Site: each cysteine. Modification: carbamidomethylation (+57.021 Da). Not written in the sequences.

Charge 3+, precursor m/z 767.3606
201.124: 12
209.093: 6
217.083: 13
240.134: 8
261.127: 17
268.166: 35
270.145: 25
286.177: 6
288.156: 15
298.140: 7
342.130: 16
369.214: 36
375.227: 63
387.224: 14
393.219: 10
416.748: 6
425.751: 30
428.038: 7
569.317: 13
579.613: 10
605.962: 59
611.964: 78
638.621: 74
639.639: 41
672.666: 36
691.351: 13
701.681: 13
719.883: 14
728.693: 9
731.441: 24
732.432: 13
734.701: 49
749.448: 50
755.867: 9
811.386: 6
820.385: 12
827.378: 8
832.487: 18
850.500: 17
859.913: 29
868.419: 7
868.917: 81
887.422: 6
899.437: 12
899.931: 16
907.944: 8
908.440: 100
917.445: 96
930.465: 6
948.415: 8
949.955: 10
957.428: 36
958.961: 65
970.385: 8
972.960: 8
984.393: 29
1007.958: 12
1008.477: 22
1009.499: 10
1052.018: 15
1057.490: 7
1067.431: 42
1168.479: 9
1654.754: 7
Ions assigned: y3 (393.219), y6 (749.448), y6++ (375.227), y7 (850.500), y7++ (425.751), y12++ (691.351), y13++ (755.867), y14++ (820.385), y15++ (868.917), y16++ (917.445), y17++ (1007.958), y18++ (1057.490), b3 (286.177), y6-H2O (731.441), y6-NH3 (732.432), y7-H2O (832.487), y7-H2O++ (416.748), y14-H2O++ (811.386), y15-H2O++ (859.913), y17-H3PO4++ (958.961), y19-H3PO4++ (1052.018), b3-H2O (268.166), b4-H3PO4 (369.214), b9-H3PO4 (908.440), p-H3PO4+++ (734.701), int ES (217.083), int PPR[+6.0201]PD (569.317)
Match: VSVT[+79.9663]PPEESQNSDTPPR[+6.0201]PDR[+6.0201]
Confidence: 0.65
Not ruled out: VSVTPPEESQNS[+79.9663]DTPPR[+6.0201]PDR[+6.0201] (confidence 0.25); VSVTPPEESQNSDT[+79.9663]PPR[+6.0201]PDR[+6.0201] (confidence 0.05)
Positional isomers that this scan does not fully resolve.
Source protein: Tyrosine-protein phosphatase non-receptor type 12 (PTPN12, Q05209)
Location: 506-525
Protein's organism: Homo sapiens
Measured neutral mass: 2299.060 Da

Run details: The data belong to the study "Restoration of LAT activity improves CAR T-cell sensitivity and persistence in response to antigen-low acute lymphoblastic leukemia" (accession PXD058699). Taxonomy: Homo sapiens. Sample details: strain: Jurkat (CD22BBz CAR clone) co-incubated with NALM6; material: cells; time: 15 min co-incubation; extract: phosphopeptides (TiO2 and Fe-NTA enrichment); fraction: high pH fraction 11. Protease used: trypsin. Precursors were fragmented using HCD; instrument: Q Exactive HF-X.